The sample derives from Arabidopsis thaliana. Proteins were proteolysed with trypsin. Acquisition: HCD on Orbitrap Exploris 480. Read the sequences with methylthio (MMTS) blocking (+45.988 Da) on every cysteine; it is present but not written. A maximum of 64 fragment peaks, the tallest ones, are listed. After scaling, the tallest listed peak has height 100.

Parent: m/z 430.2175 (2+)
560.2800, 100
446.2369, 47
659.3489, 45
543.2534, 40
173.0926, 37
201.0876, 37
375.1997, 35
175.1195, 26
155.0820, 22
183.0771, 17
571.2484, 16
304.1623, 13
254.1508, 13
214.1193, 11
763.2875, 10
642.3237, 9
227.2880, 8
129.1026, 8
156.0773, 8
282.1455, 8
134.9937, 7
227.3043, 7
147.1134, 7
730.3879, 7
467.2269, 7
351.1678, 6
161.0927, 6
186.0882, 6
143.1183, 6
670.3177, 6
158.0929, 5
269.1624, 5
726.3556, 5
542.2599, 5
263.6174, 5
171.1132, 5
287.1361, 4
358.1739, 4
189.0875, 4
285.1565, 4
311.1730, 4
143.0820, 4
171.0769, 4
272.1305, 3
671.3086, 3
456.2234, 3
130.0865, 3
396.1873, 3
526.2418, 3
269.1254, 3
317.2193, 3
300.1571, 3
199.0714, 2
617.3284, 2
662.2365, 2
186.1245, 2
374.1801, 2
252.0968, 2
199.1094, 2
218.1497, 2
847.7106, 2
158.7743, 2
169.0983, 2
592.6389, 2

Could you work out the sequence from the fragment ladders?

For the precursor at m/z 430.2175 in charge state 2+, the neutral mass is 858.420 Da.

y series (read from the C-terminus; start 19.018, water plus a proton):
y1 175.1195: +156.1017 = R
y2 304.1623: +129.0428 = E
y3 375.1997: +71.0374 = A
y4 446.2369: +71.0372 = A
y5 560.2800: +114.0431 = N
y6 659.3489: +99.0689 = V
y7 730.3879: +71.0390 = A
Taking the last y ion from MH+ leaves 129.04 = E

The b-ion series, read from the N-terminus, with a start of 1.007 (one proton):
b2 201.0876: +200.0803 = possibly A + E (order not shown)
b3 300.1571: +99.0695 = V

The match is the peptide EAVNAAER. Its calculated mass is 858.420 Da.

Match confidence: secure, 99%
Fragment assignments: 175.1195: y1 | 304.1623: y2 | 375.1997: y3 | 446.2369: y4 | 560.2800: y5 | 659.3489: y6 | 730.3879: y7 | 201.0876: b2 | 300.1571: b3 | 158.0929: y1-NH3 | 287.1361: y2-NH3 | 358.1739: y3-NH3 | 543.2534: y5-NH3 | 272.1305: y5-NH3 2+ | 642.3237: y6-NH3 | 183.0771: b2-H2O | 282.1455: b3-H2O | 396.1873: b4-H2O | 467.2269: b5-H2O | 173.0926: a2 | 143.0820: internal AA | 143.1183: internal AV-CO | 171.1132: internal AV | 186.0882: internal NA | 186.1245: internal VN-CO | 214.1193: internal VN | 285.1565: internal AVN